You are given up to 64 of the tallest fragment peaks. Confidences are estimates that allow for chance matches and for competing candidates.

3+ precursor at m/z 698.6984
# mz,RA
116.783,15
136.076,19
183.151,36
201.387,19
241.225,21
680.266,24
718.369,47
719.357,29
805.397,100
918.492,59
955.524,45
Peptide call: WYGMKPTTPIISGGMNALR picked at isotope +1 [0.60]
Measured neutral mass: 2093.073 Da (M+1 peak)
Interpreted peaks: 718.369 = y_7, 805.397 = y_8, 918.492 = y_9, 136.076 = immonium Y

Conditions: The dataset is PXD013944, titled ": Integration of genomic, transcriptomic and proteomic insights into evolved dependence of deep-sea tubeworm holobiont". Trophosome proteins extracted, separated by SDS-PAGE, in-gel trypsin digested; LC-MS/MS on LTQ Orbitrap; Mascot search against host and symbiont databases, emPAI quantitation. Sample conditions: organism: Paraescarpia echinospica with endosymbiont; material: trophosome; setting: deep-sea cold seep. The proteins were cleaved with trypsin. The mass spectrometer used for acquisition was LTQ Orbitrap.